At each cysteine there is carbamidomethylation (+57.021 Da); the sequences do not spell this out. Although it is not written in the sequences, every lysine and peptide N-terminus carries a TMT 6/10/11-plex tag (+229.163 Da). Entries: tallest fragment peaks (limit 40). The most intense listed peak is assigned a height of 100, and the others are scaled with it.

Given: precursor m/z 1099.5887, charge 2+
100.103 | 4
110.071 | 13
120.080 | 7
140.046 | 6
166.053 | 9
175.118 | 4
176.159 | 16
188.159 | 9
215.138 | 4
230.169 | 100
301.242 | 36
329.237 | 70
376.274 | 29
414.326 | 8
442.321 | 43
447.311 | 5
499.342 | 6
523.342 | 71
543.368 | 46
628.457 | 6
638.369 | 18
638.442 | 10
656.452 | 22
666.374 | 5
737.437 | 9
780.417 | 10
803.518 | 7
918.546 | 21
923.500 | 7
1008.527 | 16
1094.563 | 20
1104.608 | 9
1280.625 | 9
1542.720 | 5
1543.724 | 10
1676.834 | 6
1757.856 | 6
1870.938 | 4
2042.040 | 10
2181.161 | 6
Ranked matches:
#1 VITIFDADGNGEVDFK: 0.99
Modifications: only the fixed ones
Error: -2.0 ppm
Intensity explained: 79%
Species: Nematostella vectensis
Fragment matches: 120.080 [Imm-F]; 215.138 [internal IT]; 230.169 [intact tag]; 301.242 [a1]; 329.237 [b1]; 376.274 [y1]; 414.326 [a2]; 442.321 [b2]; 523.342 [y2]; 543.368 [b3]; 628.457 [a4]; 638.369 [y3]; 638.442 [b4-H2O]; 656.452 [b4]; 737.437 [y4]; 803.518 [b5]; 918.546 [b6]; 923.500 [y6]; 1094.563 [y8]; 1104.608 [b8]; 1280.625 [y10]; 1542.720 [y12]

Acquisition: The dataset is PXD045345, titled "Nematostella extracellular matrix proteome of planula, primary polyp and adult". The sample derives from Nematostella vectensis. Digested with trypsin. Measured on Q Exactive.